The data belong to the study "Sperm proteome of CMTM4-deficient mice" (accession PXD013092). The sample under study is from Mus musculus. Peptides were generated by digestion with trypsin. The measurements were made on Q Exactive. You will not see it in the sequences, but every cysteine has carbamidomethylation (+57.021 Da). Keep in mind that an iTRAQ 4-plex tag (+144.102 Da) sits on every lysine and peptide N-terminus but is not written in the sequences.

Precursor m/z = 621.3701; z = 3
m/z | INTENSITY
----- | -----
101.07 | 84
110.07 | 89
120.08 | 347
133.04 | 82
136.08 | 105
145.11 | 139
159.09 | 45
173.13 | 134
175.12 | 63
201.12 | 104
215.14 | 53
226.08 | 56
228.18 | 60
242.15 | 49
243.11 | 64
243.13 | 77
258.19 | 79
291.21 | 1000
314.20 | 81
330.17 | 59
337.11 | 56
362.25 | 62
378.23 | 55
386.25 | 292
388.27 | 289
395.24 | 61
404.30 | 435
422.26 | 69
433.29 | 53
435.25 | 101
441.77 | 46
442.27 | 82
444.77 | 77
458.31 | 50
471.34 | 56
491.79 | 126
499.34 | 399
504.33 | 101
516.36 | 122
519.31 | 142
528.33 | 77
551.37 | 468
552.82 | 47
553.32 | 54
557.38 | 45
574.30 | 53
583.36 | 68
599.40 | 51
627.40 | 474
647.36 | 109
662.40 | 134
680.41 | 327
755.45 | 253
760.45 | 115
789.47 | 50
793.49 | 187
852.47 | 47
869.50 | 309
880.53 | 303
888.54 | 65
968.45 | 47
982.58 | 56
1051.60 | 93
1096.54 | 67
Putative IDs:
  IQLQQNLSLEFLK (almost certain)
Molecular formula: C80[13C]6H144N20[15N]2O23; Precursor mass error: -1.7 ppm; Explained intensity: 68%; Bonds covered: 12 of 12; Protein match: E3 ubiquitin-protein ligase TRIM69 (Trim69, Q80X56); Protein positions: 198-210; Protein's organism: Mus musculus
Fragment annotation:
y1	291.21
y2	404.30
y3	551.37
y4	680.41
y5	793.49
y6	880.53
b1	258.19
b2	386.25
b3	499.34
b4	627.40
b5	755.45
b6	869.50
b7	982.58
y4-H2O	662.40
b6-NH3	852.47
b8-H2O	1051.60
a3	471.34
a4	599.40
int LS-CO	173.13
int LS	201.12
int LE-CO	215.14
int QL	242.15
int QN	243.11
int LE	243.13
int SLE	330.17
Imm-Q	101.07
Imm-F	120.08
intact tag	145.11